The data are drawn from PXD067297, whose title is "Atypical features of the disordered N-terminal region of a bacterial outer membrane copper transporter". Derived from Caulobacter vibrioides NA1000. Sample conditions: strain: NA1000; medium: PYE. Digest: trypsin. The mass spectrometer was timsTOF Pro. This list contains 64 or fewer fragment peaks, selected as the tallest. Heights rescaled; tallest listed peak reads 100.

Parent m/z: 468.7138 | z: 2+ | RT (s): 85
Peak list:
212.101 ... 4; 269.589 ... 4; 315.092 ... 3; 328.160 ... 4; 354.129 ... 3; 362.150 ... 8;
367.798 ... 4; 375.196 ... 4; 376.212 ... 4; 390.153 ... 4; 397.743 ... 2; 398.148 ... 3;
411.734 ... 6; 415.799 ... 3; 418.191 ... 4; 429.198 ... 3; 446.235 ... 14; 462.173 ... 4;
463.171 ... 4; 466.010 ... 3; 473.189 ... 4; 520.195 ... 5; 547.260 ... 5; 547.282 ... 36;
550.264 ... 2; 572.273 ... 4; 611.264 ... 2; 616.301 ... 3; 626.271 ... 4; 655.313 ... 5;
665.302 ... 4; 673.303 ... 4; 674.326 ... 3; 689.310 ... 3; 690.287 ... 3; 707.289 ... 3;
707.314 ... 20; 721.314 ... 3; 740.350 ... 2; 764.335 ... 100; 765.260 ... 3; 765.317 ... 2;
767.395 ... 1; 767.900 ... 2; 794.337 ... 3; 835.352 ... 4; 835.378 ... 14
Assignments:
y3: 375.196
y4: 446.235
y5: 547.282
y6: 707.314
y7: 764.335
y8: 835.378
y8(2+): 418.191
y6-H2O: 689.310
y6-NH3: 690.287
b3-H2O: 212.101
Sequences that fit:
1. TAGC[+57.0215]TAEAR	very strong
Elemental formula: C35H61N13O15S
Calculated mass: 935.4131 Da
Explained intensity: 61%
From protein: thioredoxin-dependent peroxiredoxin (CCNA_01745, A0A0H3C7B2)
Residues: 66-74
Peptide ends: one end was not made by the enzyme
Order not fixed by the main ion series: E7-R9